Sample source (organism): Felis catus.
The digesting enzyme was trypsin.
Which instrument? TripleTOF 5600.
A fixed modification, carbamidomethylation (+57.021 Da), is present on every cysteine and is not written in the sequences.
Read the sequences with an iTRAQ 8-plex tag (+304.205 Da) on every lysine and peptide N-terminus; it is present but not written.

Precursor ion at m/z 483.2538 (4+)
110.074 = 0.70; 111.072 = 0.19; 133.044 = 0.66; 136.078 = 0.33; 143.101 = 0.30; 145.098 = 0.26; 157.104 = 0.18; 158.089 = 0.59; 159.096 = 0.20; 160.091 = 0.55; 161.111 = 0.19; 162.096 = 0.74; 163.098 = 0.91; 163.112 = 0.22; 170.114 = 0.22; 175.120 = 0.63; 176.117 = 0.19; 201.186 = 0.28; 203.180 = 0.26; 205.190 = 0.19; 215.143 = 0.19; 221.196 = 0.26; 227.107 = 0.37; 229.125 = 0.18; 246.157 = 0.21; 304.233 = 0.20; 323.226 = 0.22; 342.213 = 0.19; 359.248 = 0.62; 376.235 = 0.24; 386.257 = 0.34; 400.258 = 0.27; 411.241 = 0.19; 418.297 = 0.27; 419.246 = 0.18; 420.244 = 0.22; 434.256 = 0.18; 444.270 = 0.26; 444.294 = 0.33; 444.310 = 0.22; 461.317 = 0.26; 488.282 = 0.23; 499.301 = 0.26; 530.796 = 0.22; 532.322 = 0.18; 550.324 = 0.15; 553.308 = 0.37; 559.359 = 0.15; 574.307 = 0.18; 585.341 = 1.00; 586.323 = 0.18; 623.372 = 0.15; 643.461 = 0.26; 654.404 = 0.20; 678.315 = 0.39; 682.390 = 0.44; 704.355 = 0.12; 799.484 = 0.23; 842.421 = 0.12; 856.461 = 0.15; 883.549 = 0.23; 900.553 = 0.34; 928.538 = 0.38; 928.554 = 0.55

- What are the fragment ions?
  175.120,y1 +R
246.157,y2 +A
488.282,y4 +EL
585.341,y5 +P
682.390,y6 +P
842.421,y7 +C
461.317,b1 +R
400.258,b4(2+) +PLQ
928.554,b5 +E
342.213,y3-NH3
678.315,y11-NH3(2+)
643.461,a3
900.553,a5
133.044,C(cam) immonium

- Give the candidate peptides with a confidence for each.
  RPLQECCPPELAR
Match confidence: confident